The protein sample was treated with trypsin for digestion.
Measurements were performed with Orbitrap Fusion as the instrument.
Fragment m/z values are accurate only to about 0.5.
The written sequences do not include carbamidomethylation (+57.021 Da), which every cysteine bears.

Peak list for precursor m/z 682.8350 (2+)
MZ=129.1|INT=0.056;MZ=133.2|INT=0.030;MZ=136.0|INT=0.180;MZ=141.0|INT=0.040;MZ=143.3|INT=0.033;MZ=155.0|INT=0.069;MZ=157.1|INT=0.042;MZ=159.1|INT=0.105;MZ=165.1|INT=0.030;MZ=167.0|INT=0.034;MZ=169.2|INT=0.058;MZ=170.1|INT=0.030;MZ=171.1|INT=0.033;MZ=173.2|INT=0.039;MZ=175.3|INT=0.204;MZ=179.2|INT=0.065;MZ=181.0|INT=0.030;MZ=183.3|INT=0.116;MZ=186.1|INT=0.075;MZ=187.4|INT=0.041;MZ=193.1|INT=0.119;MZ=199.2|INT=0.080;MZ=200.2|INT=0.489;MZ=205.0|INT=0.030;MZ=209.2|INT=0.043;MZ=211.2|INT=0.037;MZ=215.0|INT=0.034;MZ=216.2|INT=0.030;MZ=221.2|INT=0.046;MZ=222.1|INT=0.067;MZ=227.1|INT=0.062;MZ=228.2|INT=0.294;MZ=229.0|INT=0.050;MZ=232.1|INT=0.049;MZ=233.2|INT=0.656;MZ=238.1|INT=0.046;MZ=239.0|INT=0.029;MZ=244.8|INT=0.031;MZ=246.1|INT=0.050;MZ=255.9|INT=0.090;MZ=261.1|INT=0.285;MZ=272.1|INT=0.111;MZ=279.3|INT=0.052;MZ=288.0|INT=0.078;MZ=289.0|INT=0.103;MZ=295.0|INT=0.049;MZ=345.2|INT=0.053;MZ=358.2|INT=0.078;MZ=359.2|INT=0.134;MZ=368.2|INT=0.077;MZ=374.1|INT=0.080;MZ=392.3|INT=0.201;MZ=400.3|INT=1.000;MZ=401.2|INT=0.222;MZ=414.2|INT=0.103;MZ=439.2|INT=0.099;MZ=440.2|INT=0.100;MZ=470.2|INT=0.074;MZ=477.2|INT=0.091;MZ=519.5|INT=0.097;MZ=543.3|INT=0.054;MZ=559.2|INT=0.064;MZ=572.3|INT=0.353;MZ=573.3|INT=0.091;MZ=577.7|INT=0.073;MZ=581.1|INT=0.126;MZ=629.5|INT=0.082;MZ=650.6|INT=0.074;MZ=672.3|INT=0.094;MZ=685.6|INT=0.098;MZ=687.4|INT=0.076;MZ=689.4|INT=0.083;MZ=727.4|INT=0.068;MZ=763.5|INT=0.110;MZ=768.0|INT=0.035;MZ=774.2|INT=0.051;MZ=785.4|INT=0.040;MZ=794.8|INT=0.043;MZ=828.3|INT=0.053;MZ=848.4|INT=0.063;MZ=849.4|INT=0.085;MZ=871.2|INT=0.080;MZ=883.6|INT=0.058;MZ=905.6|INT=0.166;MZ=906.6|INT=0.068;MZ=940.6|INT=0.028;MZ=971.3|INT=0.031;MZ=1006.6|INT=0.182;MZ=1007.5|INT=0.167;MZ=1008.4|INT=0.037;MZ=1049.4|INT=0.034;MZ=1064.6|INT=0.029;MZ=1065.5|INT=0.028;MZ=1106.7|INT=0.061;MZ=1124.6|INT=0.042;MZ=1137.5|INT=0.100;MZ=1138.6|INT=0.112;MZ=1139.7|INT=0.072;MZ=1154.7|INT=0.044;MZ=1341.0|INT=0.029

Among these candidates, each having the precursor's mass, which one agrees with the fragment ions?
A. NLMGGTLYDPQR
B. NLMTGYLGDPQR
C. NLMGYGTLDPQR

B, which is NLMTGYLGDPQR. Number of matched b and y ions: 7 for A, 10 for B and 6 for C.

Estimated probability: 0.99
Peaks accounted for: 136.0 -> immonium Y | 157.1 -> y1-18 | 175.3 -> y1 | 200.2 -> a2 | 211.2 -> b2-17 | 228.2 -> b2 | 359.2 -> b3 | 400.3 -> y3 | 401.2 -> y3+i | 572.3 -> y5 | 573.3 -> y5+i | 685.6 -> y6 | 848.4 -> y7 | 905.6 -> y8 | 906.6 -> y8+i | 1006.6 -> y9 | 1137.5 -> y10